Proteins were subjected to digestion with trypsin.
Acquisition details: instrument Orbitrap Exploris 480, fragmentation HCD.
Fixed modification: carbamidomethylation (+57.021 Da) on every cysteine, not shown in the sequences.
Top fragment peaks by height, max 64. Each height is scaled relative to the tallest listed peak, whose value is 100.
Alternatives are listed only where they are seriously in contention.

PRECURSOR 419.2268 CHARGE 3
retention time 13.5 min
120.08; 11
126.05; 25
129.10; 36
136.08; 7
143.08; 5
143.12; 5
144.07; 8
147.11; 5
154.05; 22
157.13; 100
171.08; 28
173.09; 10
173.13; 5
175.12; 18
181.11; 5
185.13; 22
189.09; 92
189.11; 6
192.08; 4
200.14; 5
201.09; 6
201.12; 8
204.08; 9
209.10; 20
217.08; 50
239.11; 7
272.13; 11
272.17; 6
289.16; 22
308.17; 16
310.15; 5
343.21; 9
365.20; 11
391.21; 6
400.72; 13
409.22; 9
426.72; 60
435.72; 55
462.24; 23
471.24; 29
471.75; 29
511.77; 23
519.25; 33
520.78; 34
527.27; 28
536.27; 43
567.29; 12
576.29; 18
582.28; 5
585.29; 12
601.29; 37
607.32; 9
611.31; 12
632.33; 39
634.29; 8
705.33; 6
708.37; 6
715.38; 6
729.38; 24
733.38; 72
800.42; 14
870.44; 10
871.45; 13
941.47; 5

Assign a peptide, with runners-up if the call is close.
AIEAAAKEEAPR (99%)

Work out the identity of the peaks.
157.13 a2, 175.12 y1, 185.13 b2, 272.17 y2, 343.21 y3, 365.20 y6++, 400.72 y7++, 471.75 y9++, 527.27 y10-H2O++, 536.27 y10++, 601.29 y5, 729.38 y6, 800.42 y7, 871.45 y8

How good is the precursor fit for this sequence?
The calculated m/z comes out at 419.2262, for an error of +1.4 ppm.